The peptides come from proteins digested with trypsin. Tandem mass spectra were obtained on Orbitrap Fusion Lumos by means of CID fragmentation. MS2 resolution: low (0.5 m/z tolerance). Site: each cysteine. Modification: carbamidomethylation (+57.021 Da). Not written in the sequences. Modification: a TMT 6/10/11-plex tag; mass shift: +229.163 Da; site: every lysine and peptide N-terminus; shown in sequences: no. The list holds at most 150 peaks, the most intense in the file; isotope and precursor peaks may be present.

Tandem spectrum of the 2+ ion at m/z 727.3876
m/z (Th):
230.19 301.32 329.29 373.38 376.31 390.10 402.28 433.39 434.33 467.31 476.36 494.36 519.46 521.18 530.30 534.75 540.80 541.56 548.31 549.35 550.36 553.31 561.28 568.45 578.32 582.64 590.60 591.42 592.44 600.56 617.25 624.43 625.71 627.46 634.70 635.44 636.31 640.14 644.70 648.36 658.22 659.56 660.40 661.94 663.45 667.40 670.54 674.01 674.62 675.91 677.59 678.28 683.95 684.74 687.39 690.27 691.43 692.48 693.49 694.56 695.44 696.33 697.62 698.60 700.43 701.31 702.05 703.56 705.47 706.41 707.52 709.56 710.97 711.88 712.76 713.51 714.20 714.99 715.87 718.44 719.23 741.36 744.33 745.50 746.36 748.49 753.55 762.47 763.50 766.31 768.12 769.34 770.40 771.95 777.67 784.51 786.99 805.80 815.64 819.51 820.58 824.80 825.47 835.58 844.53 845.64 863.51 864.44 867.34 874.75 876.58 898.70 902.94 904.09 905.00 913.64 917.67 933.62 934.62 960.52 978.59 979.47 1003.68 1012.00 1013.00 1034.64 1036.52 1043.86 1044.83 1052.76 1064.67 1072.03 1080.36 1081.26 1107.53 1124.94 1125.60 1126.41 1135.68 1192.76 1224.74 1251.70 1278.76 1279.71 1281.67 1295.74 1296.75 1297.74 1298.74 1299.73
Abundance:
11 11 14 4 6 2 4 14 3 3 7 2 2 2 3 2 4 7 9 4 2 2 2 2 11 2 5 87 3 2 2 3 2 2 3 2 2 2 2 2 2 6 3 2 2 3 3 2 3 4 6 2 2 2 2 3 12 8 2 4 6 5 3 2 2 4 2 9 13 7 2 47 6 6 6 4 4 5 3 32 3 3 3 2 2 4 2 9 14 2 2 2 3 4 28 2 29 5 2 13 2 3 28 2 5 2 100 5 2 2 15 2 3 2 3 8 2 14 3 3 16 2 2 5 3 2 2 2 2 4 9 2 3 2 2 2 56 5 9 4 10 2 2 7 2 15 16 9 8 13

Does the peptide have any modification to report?
No, none.

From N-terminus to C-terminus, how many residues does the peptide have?
Residues: 12.

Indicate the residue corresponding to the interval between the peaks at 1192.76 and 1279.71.
gap=86.95; residue=serine (S); residue mass=87.03

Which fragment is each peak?
578.32 [y6]; 691.43 [y7 +L]; 762.47 [y8 +A]; 863.51 [y9 +T]; 978.59 [y10 +D]; 1125.60 [y11 +F]; 329.29 [b1 +V]; 476.36 [b2 +F]; 591.42 [b3 +D]; 692.48 [b4 +T]; 763.50 [b5 +A]; 876.58 [b6 +L]; 933.62 [b7 +G]; 1064.67 [b8 +M]; 1135.68 [b9 +A]; 1192.76 [b10 +G]; 1279.71 [b11 +S]; 960.52 [y10-H2O]; 301.32 [a1]; 1251.70 [a11]; 718.44 [parent-H2O++]; 592.44 [b3 isotope]; 693.49 [b4 isotope]; 864.44 [y9 isotope]; 934.62 [b7 isotope]; 979.47 [y10 isotope]; 1126.41 [y11 isotope]

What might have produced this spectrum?
#1 VFDTALGMAGSR - 99%

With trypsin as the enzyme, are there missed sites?
No missed sites.